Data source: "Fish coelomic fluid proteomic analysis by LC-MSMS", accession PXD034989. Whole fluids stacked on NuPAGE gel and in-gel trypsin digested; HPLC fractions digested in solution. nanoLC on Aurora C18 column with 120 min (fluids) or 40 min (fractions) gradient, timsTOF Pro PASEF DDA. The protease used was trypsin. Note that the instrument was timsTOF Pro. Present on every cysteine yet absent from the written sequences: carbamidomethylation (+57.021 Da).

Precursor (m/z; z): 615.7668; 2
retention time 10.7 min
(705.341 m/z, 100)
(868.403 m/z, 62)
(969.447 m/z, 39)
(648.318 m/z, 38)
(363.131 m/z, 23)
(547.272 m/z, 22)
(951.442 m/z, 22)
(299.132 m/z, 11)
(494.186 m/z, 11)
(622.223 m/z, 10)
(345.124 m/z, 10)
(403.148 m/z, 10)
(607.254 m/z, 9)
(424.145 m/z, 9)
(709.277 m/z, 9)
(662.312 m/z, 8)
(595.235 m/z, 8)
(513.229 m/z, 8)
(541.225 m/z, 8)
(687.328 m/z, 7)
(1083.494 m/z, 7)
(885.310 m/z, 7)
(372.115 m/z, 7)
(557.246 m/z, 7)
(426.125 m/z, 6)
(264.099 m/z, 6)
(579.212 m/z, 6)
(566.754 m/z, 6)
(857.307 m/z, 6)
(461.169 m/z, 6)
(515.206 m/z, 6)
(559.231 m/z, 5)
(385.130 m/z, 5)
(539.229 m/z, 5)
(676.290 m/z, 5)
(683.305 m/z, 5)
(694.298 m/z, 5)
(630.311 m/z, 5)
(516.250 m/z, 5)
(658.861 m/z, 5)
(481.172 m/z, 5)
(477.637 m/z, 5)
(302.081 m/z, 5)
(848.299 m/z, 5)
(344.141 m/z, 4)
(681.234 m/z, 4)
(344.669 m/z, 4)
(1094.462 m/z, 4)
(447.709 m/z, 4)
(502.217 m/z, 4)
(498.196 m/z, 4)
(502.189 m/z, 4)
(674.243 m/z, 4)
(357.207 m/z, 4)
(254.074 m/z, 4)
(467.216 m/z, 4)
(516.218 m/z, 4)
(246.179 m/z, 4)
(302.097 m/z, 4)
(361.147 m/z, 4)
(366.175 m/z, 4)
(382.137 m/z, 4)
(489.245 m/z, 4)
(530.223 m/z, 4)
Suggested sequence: M[Oxidation]NTYGTGDEVK
Chance of being right: 0.99
Chemical formula: C50H79N13O21S | Precursor mass error: -3.5 ppm | Explained intensity: 58% | Backbone bonds with an ion: 7 of 10 | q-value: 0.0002 | Precursor neutral mass: 1229.519 Da | Order not shown by the fragments: G7-E9, V10-K11
Peaks accounted for: y2 = 246.18 | b3-CH4SO = 299.13 | int(GDE) = 302.10 | b3-H2O = 345.12 | b3 = 363.13 | int(TGDE) = 403.15 | y5 = 547.27 | p-NH3 2+ = 607.25 | y6-H2O = 630.31 | y6 = 648.32 | y7-H2O = 687.33 | y7 = 705.34 | y8 = 868.40 | y9-H2O = 951.44 | y9 = 969.45 | y10 = 1083.49